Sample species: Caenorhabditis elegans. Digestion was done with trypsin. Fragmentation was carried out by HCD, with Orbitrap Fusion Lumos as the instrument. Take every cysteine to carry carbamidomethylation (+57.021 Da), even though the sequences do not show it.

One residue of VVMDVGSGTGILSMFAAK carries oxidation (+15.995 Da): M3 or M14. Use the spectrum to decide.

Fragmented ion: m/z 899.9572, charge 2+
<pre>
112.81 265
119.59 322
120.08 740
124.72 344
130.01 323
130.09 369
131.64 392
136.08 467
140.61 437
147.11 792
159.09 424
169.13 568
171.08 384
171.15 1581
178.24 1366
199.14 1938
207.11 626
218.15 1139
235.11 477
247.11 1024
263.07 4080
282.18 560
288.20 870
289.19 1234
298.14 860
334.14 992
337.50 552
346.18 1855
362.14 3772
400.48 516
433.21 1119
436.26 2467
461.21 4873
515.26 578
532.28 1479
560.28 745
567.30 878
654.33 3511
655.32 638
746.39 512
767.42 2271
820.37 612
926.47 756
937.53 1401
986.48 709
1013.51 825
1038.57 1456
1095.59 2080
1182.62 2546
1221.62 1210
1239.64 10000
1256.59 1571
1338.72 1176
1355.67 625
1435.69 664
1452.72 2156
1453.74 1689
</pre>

Modification at M3 explains b4+ at 461.21, y6+ at 654.33 and y13+ at 1239.64; modification at M14 does not. Site = M3; peptide = VVM[+15.9949]DVGSGTGILSMFAAK.

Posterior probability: 99%
Peaks accounted for:
147.11 → y1+
218.15 → y2+
289.19 → y3+
436.26 → y4+
567.30 → y5+
654.33 → y6+
767.42 → y7+
937.53 → y9+
1038.57 → y10+
1095.59 → y11+
1182.62 → y12+
1239.64 → y13+
1338.72 → y14+
1453.74 → y15+
199.14 → b2+
346.18 → b3+
461.21 → b4+
560.28 → b5+
130.09 → y1-NH3+
1221.62 → y13-H2O+
282.18 → b3-CH4SO+
171.15 → a2+
433.21 → a4+
532.28 → a5+
247.11 → int. VM[+15.9949]
263.07 → int. M[+15.9949]D
362.14 → int. VM[+15.9949]D
120.08 → immonium F